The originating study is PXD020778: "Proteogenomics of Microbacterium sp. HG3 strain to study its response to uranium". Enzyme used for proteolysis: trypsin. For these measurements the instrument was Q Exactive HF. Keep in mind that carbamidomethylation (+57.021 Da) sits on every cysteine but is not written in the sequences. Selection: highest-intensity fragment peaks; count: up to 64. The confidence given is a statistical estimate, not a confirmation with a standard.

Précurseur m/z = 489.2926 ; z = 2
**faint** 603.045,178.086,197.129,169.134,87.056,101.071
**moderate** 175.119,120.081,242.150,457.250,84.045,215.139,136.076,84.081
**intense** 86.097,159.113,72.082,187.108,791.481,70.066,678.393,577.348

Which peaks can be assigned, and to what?
175.119 [y1], 577.348 [y5], 678.393 [y6], 791.481 [y7], 187.108 [b2], 159.113 [a2], 197.129 [LT-18 internal], 215.139 [LT internal], 72.082 [imm. V], 86.097 [imm. L/I], 120.081 [imm. F]

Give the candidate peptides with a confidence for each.
SVLTAAFLR 0.99

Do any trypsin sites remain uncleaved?
Zero.